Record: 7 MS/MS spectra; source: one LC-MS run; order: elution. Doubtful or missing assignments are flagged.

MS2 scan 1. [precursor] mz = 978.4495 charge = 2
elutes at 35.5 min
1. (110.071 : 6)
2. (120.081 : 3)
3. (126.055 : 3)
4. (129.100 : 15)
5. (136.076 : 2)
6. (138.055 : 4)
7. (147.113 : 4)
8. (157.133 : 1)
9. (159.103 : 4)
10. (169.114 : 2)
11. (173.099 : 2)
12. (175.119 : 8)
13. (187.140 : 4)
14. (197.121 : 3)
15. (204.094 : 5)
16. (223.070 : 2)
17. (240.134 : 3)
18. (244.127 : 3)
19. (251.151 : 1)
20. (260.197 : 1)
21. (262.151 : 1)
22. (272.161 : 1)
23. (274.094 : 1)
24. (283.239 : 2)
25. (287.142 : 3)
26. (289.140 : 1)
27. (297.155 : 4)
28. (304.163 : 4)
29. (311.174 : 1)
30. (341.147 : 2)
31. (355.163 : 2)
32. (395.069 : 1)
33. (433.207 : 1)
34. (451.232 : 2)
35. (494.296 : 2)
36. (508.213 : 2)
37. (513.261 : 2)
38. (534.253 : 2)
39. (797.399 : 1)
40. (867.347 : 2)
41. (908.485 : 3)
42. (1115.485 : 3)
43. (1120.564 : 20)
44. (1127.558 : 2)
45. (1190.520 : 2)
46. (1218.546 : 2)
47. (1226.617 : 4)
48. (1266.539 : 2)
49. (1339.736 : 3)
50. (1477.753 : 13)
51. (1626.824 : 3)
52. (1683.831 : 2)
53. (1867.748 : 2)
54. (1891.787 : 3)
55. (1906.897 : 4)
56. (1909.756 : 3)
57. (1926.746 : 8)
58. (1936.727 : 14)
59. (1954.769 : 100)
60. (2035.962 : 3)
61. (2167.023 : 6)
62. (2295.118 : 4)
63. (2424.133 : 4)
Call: KDC(mmts)FTLIPEGTNGTEER
Confidence in the match: 70%
Measured neutral mass: 1954.884 Da
Assigned peaks:
1. (110.071 : 6) "?"
2. (120.081 : 3) "F immonium"
3. (126.055 : 3) "?"
4. (129.100 : 15) "?"
5. (136.076 : 2) "?"
6. (138.055 : 4) "?"
7. (147.113 : 4) "?"
8. (157.133 : 1) "?"
9. (159.103 : 4) "?"
10. (169.114 : 2) "?"
11. (173.099 : 2) "?"
12. (175.119 : 8) "y1"
13. (187.140 : 4) "?"
14. (197.121 : 3) "?"
15. (204.094 : 5) "?"
16. (223.070 : 2) "?"
17. (240.134 : 3) "?"
18. (244.127 : 3) "b2"
19. (251.151 : 1) "?"
20. (260.197 : 1) "?"
21. (262.151 : 1) "?"
22. (272.161 : 1) "?"
23. (274.094 : 1) "?"
24. (283.239 : 2) "?"
25. (287.142 : 3) "?"
26. (289.140 : 1) "?"
27. (297.155 : 4) "?"
28. (304.163 : 4) "y2"
29. (311.174 : 1) "?"
30. (341.147 : 2) "?"
31. (355.163 : 2) "?"
32. (395.069 : 1) "?"
33. (433.207 : 1) "y3"
34. (451.232 : 2) "?"
35. (494.296 : 2) "?"
36. (508.213 : 2) "?"
37. (513.261 : 2) "?"
38. (534.253 : 2) "y4"
39. (797.399 : 1) "?"
40. (867.347 : 2) "?"
41. (908.485 : 3) "?"
42. (1115.485 : 3) "?"
43. (1120.564 : 20) "?"
44. (1127.558 : 2) "?"
45. (1190.520 : 2) "?"
46. (1218.546 : 2) "?"
47. (1226.617 : 4) "?"
48. (1266.539 : 2) "?"
49. (1339.736 : 3) "?"
50. (1477.753 : 13) "?"
51. (1626.824 : 3) "?"
52. (1683.831 : 2) "?"
53. (1867.748 : 2) "?"
54. (1891.787 : 3) "?"
55. (1906.897 : 4) "?"
56. (1909.756 : 3) "?"
57. (1926.746 : 8) "?"
58. (1936.727 : 14) "?"
59. (1954.769 : 100) "?"
60. (2035.962 : 3) "?"
61. (2167.023 : 6) "?"
62. (2295.118 : 4) "?"
63. (2424.133 : 4) "?"

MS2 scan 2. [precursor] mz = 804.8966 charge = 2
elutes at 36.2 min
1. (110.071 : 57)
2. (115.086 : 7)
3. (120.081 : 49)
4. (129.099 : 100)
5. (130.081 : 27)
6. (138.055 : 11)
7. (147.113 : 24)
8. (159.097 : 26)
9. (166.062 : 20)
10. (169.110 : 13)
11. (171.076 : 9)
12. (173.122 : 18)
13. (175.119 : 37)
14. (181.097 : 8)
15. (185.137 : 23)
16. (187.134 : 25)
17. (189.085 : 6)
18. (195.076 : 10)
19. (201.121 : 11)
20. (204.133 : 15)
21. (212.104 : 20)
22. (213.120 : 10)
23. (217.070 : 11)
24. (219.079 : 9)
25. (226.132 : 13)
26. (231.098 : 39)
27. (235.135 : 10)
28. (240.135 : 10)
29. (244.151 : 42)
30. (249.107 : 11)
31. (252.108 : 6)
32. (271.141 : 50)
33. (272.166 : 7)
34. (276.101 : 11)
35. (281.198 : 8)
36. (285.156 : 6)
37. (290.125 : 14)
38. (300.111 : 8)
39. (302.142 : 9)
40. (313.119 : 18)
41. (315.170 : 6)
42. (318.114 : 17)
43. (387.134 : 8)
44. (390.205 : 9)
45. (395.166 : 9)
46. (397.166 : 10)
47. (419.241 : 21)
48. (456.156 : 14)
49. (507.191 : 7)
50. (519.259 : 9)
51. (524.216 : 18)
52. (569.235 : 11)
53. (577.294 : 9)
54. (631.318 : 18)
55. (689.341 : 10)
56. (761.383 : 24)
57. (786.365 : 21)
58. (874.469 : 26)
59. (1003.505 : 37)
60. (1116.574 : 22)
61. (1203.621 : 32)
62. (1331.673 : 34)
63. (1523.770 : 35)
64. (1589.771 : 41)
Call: QM(ox)QSLEIELESQR picked at isotope +2
Confidence in the match: 99%
Measured neutral mass: 1607.779 Da (M+2 peak)
Assigned peaks:
1. (110.071 : 57) "?"
2. (115.086 : 7) "?"
3. (120.081 : 49) "?"
4. (129.099 : 100) "?"
5. (130.081 : 27) "?"
6. (138.055 : 11) "?"
7. (147.113 : 24) "?"
8. (159.097 : 26) "?"
9. (166.062 : 20) "?"
10. (169.110 : 13) "?"
11. (171.076 : 9) "?"
12. (173.122 : 18) "?"
13. (175.119 : 37) "y1"
14. (181.097 : 8) "?"
15. (185.137 : 23) "?"
16. (187.134 : 25) "?"
17. (189.085 : 6) "?"
18. (195.076 : 10) "?"
19. (201.121 : 11) "?"
20. (204.133 : 15) "?"
21. (212.104 : 20) "b2-CH4SO"
22. (213.120 : 10) "?"
23. (217.070 : 11) "?"
24. (219.079 : 9) "?"
25. (226.132 : 13) "?"
26. (231.098 : 39) "?"
27. (235.135 : 10) "?"
28. (240.135 : 10) "?"
29. (244.151 : 42) "?"
30. (249.107 : 11) "?"
31. (252.108 : 6) "?"
32. (271.141 : 50) "?"
33. (272.166 : 7) "?"
34. (276.101 : 11) "b2"
35. (281.198 : 8) "?"
36. (285.156 : 6) "?"
37. (290.125 : 14) "?"
38. (300.111 : 8) "?"
39. (302.142 : 9) "?"
40. (313.119 : 18) "?"
41. (315.170 : 6) "?"
42. (318.114 : 17) "?"
43. (387.134 : 8) "b3-NH3"
44. (390.205 : 9) "y3"
45. (395.166 : 9) "?"
46. (397.166 : 10) "?"
47. (419.241 : 21) "?"
48. (456.156 : 14) "?"
49. (507.191 : 7) "?"
50. (519.259 : 9) "y4"
51. (524.216 : 18) "?"
52. (569.235 : 11) "?"
53. (577.294 : 9) "?"
54. (631.318 : 18) "?"
55. (689.341 : 10) "?"
56. (761.383 : 24) "y6"
57. (786.365 : 21) "?"
58. (874.469 : 26) "y7"
59. (1003.505 : 37) "y8"
60. (1116.574 : 22) "y9"
61. (1203.621 : 32) "y10"
62. (1331.673 : 34) "y11"
63. (1523.770 : 35) "?"
64. (1589.771 : 41) "?"

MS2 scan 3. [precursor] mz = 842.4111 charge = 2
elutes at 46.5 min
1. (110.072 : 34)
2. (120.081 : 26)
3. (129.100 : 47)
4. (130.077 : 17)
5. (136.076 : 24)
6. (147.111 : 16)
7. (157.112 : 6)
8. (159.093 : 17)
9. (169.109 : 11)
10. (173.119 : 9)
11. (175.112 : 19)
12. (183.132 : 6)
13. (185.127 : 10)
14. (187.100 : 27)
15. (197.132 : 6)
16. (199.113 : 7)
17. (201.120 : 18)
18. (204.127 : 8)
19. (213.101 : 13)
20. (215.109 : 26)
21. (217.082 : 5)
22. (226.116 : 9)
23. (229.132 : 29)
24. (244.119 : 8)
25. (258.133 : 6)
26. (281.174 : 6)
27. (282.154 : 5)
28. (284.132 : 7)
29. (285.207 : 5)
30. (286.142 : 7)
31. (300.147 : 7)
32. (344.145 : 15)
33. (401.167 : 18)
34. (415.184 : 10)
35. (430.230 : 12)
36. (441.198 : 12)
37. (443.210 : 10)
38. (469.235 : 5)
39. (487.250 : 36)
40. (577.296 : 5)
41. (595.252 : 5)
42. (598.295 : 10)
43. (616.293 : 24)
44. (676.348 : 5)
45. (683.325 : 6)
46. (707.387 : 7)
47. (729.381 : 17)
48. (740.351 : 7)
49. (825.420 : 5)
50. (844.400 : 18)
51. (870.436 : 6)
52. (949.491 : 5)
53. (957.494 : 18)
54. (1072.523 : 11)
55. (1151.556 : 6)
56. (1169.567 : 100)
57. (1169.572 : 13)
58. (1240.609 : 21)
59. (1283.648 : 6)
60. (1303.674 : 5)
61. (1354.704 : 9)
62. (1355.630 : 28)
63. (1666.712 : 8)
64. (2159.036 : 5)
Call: VDIDAPDIDIEGPEGK picked at isotope +1
Confidence in the match: 95%
Measured neutral mass: 1682.808 Da (M+1 peak)
Assigned peaks:
1. (110.072 : 34) "?"
2. (120.081 : 26) "?"
3. (129.100 : 47) "?"
4. (130.077 : 17) "?"
5. (136.076 : 24) "?"
6. (147.111 : 16) "y1"
7. (157.112 : 6) "?"
8. (159.093 : 17) "?"
9. (169.109 : 11) "?"
10. (173.119 : 9) "?"
11. (175.112 : 19) "?"
12. (183.132 : 6) "?"
13. (185.127 : 10) "?"
14. (187.100 : 27) "?"
15. (197.132 : 6) "?"
16. (199.113 : 7) "?"
17. (201.120 : 18) "?"
18. (204.127 : 8) "?"
19. (213.101 : 13) "?"
20. (215.109 : 26) "?"
21. (217.082 : 5) "?"
22. (226.116 : 9) "?"
23. (229.132 : 29) "?"
24. (244.119 : 8) "?"
25. (258.133 : 6) "?"
26. (281.174 : 6) "?"
27. (282.154 : 5) "?"
28. (284.132 : 7) "?"
29. (285.207 : 5) "?"
30. (286.142 : 7) "?"
31. (300.147 : 7) "?"
32. (344.145 : 15) "DID internal"
33. (401.167 : 18) "?"
34. (415.184 : 10) "DIDA internal"
35. (430.230 : 12) "y4"
36. (441.198 : 12) "PDID internal"
37. (443.210 : 10) "b4"
38. (469.235 : 5) "y5-H2O"
39. (487.250 : 36) "y5"
40. (577.296 : 5) "?"
41. (595.252 : 5) "?"
42. (598.295 : 10) "?"
43. (616.293 : 24) "y6"
44. (676.348 : 5) "?"
45. (683.325 : 6) "PDIDIE internal"
46. (707.387 : 7) "?"
47. (729.381 : 17) "y7"
48. (740.351 : 7) "?"
49. (825.420 : 5) "?"
50. (844.400 : 18) "y8"
51. (870.436 : 6) "?"
52. (949.491 : 5) "?"
53. (957.494 : 18) "y9"
54. (1072.523 : 11) "y10"
55. (1151.556 : 6) "y11-H2O"
56. (1169.567 : 100) "y11"
57. (1169.572 : 13) "?"
58. (1240.609 : 21) "y12"
59. (1283.648 : 6) "?"
60. (1303.674 : 5) "?"
61. (1354.704 : 9) "?"
62. (1355.630 : 28) "y13"
63. (1666.712 : 8) "?"
64. (2159.036 : 5) "?"

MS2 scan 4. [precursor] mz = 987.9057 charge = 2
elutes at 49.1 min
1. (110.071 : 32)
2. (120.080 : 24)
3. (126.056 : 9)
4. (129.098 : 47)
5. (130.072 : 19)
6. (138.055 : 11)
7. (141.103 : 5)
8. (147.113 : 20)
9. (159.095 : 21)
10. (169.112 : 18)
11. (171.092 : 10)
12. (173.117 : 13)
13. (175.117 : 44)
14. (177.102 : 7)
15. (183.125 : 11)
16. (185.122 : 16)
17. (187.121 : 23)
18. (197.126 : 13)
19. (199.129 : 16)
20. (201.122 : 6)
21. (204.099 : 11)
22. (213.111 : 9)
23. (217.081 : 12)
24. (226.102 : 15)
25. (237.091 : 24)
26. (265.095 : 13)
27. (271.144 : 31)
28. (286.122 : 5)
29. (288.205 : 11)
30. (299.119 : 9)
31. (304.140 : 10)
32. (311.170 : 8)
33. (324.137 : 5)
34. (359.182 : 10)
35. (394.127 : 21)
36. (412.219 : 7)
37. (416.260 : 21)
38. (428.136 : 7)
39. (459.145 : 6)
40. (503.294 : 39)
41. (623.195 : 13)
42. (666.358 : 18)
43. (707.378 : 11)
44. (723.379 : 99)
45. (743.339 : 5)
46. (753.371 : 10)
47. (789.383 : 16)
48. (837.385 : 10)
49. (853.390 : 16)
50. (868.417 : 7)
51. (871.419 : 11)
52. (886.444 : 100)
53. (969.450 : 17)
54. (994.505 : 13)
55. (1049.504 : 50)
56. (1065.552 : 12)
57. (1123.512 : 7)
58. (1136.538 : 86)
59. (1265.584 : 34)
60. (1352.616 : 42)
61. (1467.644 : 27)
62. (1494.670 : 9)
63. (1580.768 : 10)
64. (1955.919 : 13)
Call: C(triox)LENDSESYYGYSGALR
Confidence in the match: 85%
Measured neutral mass: 1973.797 Da
Assigned peaks:
1. (110.071 : 32) "?"
2. (120.080 : 24) "?"
3. (126.056 : 9) "?"
4. (129.098 : 47) "?"
5. (130.072 : 19) "?"
6. (138.055 : 11) "?"
7. (141.103 : 5) "?"
8. (147.113 : 20) "?"
9. (159.095 : 21) "?"
10. (169.112 : 18) "?"
11. (171.092 : 10) "?"
12. (173.117 : 13) "?"
13. (175.117 : 44) "y1"
14. (177.102 : 7) "?"
15. (183.125 : 11) "?"
16. (185.122 : 16) "?"
17. (187.121 : 23) "?"
18. (197.126 : 13) "?"
19. (199.129 : 16) "?"
20. (201.122 : 6) "?"
21. (204.099 : 11) "?"
22. (213.111 : 9) "?"
23. (217.081 : 12) "SE internal"
24. (226.102 : 15) "?"
25. (237.091 : 24) "a2"
26. (265.095 : 13) "?"
27. (271.144 : 31) "?"
28. (286.122 : 5) "?"
29. (288.205 : 11) "y2"
30. (299.119 : 9) "?"
31. (304.140 : 10) "?"
32. (311.170 : 8) "?"
33. (324.137 : 5) "?"
34. (359.182 : 10) "?"
35. (394.127 : 21) "b3"
36. (412.219 : 7) "?"
37. (416.260 : 21) "y4"
38. (428.136 : 7) "?"
39. (459.145 : 6) "?"
40. (503.294 : 39) "y5"
41. (623.195 : 13) "b5"
42. (666.358 : 18) "y6"
43. (707.378 : 11) "?"
44. (723.379 : 99) "y7"
45. (743.339 : 5) "?"
46. (753.371 : 10) "?"
47. (789.383 : 16) "?"
48. (837.385 : 10) "?"
49. (853.390 : 16) "?"
50. (868.417 : 7) "y8-H2O"
51. (871.419 : 11) "?"
52. (886.444 : 100) "y8"
53. (969.450 : 17) "?"
54. (994.505 : 13) "?"
55. (1049.504 : 50) "y9"
56. (1065.552 : 12) "?"
57. (1123.512 : 7) "?"
58. (1136.538 : 86) "y10"
59. (1265.584 : 34) "y11"
60. (1352.616 : 42) "y12"
61. (1467.644 : 27) "y13"
62. (1494.670 : 9) "?"
63. (1580.768 : 10) "?"
64. (1955.919 : 13) "?"

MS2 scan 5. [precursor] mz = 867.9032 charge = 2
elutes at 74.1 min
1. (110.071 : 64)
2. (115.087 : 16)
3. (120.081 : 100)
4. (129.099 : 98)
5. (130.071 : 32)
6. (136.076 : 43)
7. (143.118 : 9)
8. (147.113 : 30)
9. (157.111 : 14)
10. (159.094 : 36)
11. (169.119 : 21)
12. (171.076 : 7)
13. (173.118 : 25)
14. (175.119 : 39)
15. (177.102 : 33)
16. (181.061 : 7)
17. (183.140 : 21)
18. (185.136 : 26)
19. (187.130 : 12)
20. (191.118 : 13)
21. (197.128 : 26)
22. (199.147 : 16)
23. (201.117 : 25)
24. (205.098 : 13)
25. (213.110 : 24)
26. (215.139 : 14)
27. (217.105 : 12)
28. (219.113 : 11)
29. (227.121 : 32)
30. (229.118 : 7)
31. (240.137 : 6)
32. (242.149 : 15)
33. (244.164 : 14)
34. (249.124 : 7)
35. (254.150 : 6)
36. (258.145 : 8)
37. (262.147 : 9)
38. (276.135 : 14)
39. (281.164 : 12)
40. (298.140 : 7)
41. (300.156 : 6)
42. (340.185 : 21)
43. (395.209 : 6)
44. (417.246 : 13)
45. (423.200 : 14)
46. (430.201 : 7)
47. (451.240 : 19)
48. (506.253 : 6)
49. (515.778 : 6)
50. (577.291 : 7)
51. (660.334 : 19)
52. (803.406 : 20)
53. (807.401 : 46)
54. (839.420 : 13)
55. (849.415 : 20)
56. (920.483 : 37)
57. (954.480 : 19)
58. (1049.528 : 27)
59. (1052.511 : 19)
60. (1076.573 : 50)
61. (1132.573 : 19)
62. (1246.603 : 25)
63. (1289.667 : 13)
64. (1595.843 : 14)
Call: AFGFNM(ox)EIFNELER picked at isotope +2
Confidence in the match: 80%
Other possibilities: AFGFN(deam)M(ox)EIFNELER picked at isotope +1 [15%]
Measured neutral mass: 1733.792 Da (M+2 peak)
Assigned peaks, taking the likeliest candidate:
1. (110.071 : 64) "?"
2. (115.087 : 16) "?"
3. (120.081 : 100) "F immonium"
4. (129.099 : 98) "?"
5. (130.071 : 32) "?"
6. (136.076 : 43) "?"
7. (143.118 : 9) "?"
8. (147.113 : 30) "?"
9. (157.111 : 14) "?"
10. (159.094 : 36) "?"
11. (169.119 : 21) "?"
12. (171.076 : 7) "?"
13. (173.118 : 25) "?"
14. (175.119 : 39) "y1"
15. (177.102 : 33) "?"
16. (181.061 : 7) "?"
17. (183.140 : 21) "?"
18. (185.136 : 26) "?"
19. (187.130 : 12) "?"
20. (191.118 : 13) "a2"
21. (197.128 : 26) "?"
22. (199.147 : 16) "?"
23. (201.117 : 25) "?"
24. (205.098 : 13) "?"
25. (213.110 : 24) "?"
26. (215.139 : 14) "?"
27. (217.105 : 12) "?"
28. (219.113 : 11) "b2"
29. (227.121 : 32) "?"
30. (229.118 : 7) "?"
31. (240.137 : 6) "?"
32. (242.149 : 15) "?"
33. (244.164 : 14) "?"
34. (249.124 : 7) "?"
35. (254.150 : 6) "?"
36. (258.145 : 8) "?"
37. (262.147 : 9) "?"
38. (276.135 : 14) "b3"
39. (281.164 : 12) "?"
40. (298.140 : 7) "?"
41. (300.156 : 6) "?"
42. (340.185 : 21) "?"
43. (395.209 : 6) "a4"
44. (417.246 : 13) "y3"
45. (423.200 : 14) "b4"
46. (430.201 : 7) "?"
47. (451.240 : 19) "?"
48. (506.253 : 6) "?"
49. (515.778 : 6) "?"
50. (577.291 : 7) "?"
51. (660.334 : 19) "y5"
52. (803.406 : 20) "?"
53. (807.401 : 46) "y6"
54. (839.420 : 13) "?"
55. (849.415 : 20) "?"
56. (920.483 : 37) "y7"
57. (954.480 : 19) "?"
58. (1049.528 : 27) "y8"
59. (1052.511 : 19) "?"
60. (1076.573 : 50) "?"
61. (1132.573 : 19) "?"
62. (1246.603 : 25) "y10-CH4SO"
63. (1289.667 : 13) "?"
64. (1595.843 : 14) "?"

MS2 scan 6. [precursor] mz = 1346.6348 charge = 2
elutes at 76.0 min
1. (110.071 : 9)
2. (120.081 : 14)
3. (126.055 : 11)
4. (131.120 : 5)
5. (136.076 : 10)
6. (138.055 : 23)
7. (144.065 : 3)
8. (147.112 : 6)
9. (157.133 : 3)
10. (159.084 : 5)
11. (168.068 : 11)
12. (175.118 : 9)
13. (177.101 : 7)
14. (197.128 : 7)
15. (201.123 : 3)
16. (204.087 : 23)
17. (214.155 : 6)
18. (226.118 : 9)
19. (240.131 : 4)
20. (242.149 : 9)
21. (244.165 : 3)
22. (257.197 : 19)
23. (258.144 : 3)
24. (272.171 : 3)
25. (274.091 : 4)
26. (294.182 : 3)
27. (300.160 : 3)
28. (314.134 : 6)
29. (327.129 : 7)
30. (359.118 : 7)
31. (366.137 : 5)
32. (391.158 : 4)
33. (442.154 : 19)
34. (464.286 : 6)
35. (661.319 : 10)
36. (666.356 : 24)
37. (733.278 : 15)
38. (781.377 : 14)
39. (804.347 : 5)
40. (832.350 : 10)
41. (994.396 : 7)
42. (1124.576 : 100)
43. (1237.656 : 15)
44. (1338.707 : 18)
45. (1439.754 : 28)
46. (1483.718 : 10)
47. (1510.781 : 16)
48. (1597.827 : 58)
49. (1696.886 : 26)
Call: FN(deam)PNDDYQVSATTLPFVDSLQYR picked at isotope +1
Confidence in the match: 50%
Other possibilities: FNPN(deam)DDYQVSATTLPFVDSLQYR picked at isotope +1 [35%]
Source protein: Abnormal spindle-like microcephaly-associated protein-like (EOD39_15577, A0A444V7U5); Measured neutral mass: 2691.255 Da (M+1 peak)
Assigned peaks, taking the likeliest candidate:
1. (110.071 : 9) "?"
2. (120.081 : 14) "F immonium"
3. (126.055 : 11) "?"
4. (131.120 : 5) "?"
5. (136.076 : 10) "Y immonium"
6. (138.055 : 23) "?"
7. (144.065 : 3) "?"
8. (147.112 : 6) "?"
9. (157.133 : 3) "?"
10. (159.084 : 5) "?"
11. (168.068 : 11) "?"
12. (175.118 : 9) "y1"
13. (177.101 : 7) "?"
14. (197.128 : 7) "?"
15. (201.123 : 3) "SL internal"
16. (204.087 : 23) "?"
17. (214.155 : 6) "LQ-CO internal"
18. (226.118 : 9) "?"
19. (240.131 : 4) "?"
20. (242.149 : 9) "LQ internal"
21. (244.165 : 3) "?"
22. (257.197 : 19) "?"
23. (258.144 : 3) "VSA internal"
24. (272.171 : 3) "?"
25. (274.091 : 4) "?"
26. (294.182 : 3) "?"
27. (300.160 : 3) "?"
28. (314.134 : 6) "?"
29. (327.129 : 7) "N(deam)PN internal"
30. (359.118 : 7) "?"
31. (366.137 : 5) "?"
32. (391.158 : 4) "?"
33. (442.154 : 19) "N(deam)PND internal"
34. (464.286 : 6) "?"
35. (661.319 : 10) "?"
36. (666.356 : 24) "y5"
37. (733.278 : 15) "PNDDYQ internal"
38. (781.377 : 14) "y6"
39. (804.347 : 5) "?"
40. (832.350 : 10) "?"
41. (994.396 : 7) "?"
42. (1124.576 : 100) "y9"
43. (1237.656 : 15) "y10"
44. (1338.707 : 18) "y11"
45. (1439.754 : 28) "y12"
46. (1483.718 : 10) "?"
47. (1510.781 : 16) "y13"
48. (1597.827 : 58) "y14"
49. (1696.886 : 26) "y15"

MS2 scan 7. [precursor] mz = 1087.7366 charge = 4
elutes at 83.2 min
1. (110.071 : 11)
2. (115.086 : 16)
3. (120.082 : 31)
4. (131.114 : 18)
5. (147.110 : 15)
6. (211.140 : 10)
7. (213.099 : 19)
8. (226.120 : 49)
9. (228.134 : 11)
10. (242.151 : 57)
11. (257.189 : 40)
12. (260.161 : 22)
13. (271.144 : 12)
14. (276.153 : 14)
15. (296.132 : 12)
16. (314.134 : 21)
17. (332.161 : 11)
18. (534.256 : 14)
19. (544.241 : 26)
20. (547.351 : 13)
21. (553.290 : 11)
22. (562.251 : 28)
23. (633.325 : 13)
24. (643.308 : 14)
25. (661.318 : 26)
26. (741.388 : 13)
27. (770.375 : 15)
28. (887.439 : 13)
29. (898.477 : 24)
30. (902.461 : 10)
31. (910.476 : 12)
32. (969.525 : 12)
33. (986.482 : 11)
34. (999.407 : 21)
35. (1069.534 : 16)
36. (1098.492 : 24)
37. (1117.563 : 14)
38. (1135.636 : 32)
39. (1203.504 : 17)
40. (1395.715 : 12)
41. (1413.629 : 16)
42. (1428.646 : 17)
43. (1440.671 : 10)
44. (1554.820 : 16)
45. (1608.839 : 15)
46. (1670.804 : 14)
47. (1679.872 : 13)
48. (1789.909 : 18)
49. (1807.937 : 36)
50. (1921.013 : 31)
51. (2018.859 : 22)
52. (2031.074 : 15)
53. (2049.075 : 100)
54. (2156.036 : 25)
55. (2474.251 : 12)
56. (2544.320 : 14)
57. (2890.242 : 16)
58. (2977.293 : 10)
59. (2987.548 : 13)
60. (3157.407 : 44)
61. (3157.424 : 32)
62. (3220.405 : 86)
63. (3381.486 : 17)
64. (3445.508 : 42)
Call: IQPDTTFVPQPFSPDM(ox)FHLDPDM(ox)C(mmts)DMEPKELFATTTK
Confidence in the match: 25%
Measured neutral mass: 4346.917 Da
Assigned peaks:
1. (110.071 : 11) "H immonium"
2. (115.086 : 16) "?"
3. (120.082 : 31) "F immonium"
4. (131.114 : 18) "?"
5. (147.110 : 15) "y1"
6. (211.140 : 10) "?"
7. (213.099 : 19) "?"
8. (226.120 : 49) "?"
9. (228.134 : 11) "?"
10. (242.151 : 57) "b2"
11. (257.189 : 40) "?"
12. (260.161 : 22) "?"
13. (271.144 : 12) "?"
14. (276.153 : 14) "?"
15. (296.132 : 12) "?"
16. (314.134 : 21) "?"
17. (332.161 : 11) "?"
18. (534.256 : 14) "?"
19. (544.241 : 26) "?"
20. (547.351 : 13) "?"
21. (553.290 : 11) "?"
22. (562.251 : 28) "?"
23. (633.325 : 13) "?"
24. (643.308 : 14) "?"
25. (661.318 : 26) "?"
26. (741.388 : 13) "?"
27. (770.375 : 15) "?"
28. (887.439 : 13) "?"
29. (898.477 : 24) "?"
30. (902.461 : 10) "b8"
31. (910.476 : 12) "y8"
32. (969.525 : 12) "?"
33. (986.482 : 11) "?"
34. (999.407 : 21) "?"
35. (1069.534 : 16) "?"
36. (1098.492 : 24) "?"
37. (1117.563 : 14) "?"
38. (1135.636 : 32) "y10"
39. (1203.504 : 17) "?"
40. (1395.715 : 12) "y12"
41. (1413.629 : 16) "?"
42. (1428.646 : 17) "?"
43. (1440.671 : 10) "?"
44. (1554.820 : 16) "?"
45. (1608.839 : 15) "?"
46. (1670.804 : 14) "b15"
47. (1679.872 : 13) "?"
48. (1789.909 : 18) "?"
49. (1807.937 : 36) "?"
50. (1921.013 : 31) "?"
51. (2018.859 : 22) "y17"
52. (2031.074 : 15) "?"
53. (2049.075 : 100) "?"
54. (2156.036 : 25) "?"
55. (2474.251 : 12) "?"
56. (2544.320 : 14) "?"
57. (2890.242 : 16) "y24"
58. (2977.293 : 10) "?"
59. (2987.548 : 13) "?"
60. (3157.407 : 44) "?"
61. (3157.424 : 32) "?"
62. (3220.405 : 86) "?"
63. (3381.486 : 17) "?"
64. (3445.508 : 42) "?"

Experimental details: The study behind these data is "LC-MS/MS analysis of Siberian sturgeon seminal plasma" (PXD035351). organism=Acipenser baerii. Recorded for this sample: material: seminal plasma; treatment: LH-RH injection. Digestion was done with trypsin. These spectra were measured on Orbitrap Exploris 480.